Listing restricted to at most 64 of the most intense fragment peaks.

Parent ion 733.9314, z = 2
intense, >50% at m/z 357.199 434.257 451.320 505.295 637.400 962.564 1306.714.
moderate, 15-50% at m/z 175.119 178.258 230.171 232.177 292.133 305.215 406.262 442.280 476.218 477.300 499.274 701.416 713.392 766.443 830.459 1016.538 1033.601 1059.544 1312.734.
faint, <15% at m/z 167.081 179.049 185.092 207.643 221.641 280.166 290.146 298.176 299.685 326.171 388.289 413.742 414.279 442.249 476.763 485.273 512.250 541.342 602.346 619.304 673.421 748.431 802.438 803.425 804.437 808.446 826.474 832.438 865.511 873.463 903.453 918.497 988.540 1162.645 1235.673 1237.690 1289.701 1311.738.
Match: (tmtpro)-EAPVEWK(tmtpro) [0.99]
Modifications: a TMTpro tag on the N-terminus and a TMTpro tag on K7; Calculated mass: 1465.8426 Da; Observed mass: 1465.848 Da; Order not fixed by the main ion series: none
Matched peaks: 451.320: y1; 637.400: y2; 766.443: y3; 865.511: y4; 962.564: y5; 1033.601: y6; 434.257: b1; 505.295: b2; 602.346: b3; 701.416: b4; 830.459: b5; 1016.538: b6; 748.431: y3-H2O; 406.262: a1; 477.300: a2; 673.421: a4; 988.540: a6; 326.171: internal PVE; 512.250: internal PVEW; 305.215: whole tag
Likely also present: (tmtpro)-HVGDLGNVTAGK(tmtpro)DGVANVSIEDR, charge 4, m/z 733.65; its peaks: 175.119: y1; 290.146: y2; 541.342: b2; 619.304: y5; 713.392: b4; 826.474: b5; 903.453: y8; 1059.544: y10

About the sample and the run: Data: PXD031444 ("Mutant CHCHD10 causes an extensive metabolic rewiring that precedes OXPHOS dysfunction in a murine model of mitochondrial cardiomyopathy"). The sample under study is from Mus musculus. Sample conditions: material: heart. For digestion, trypsin was used. Instrument = Orbitrap Fusion Lumos; fragmentation = HCD.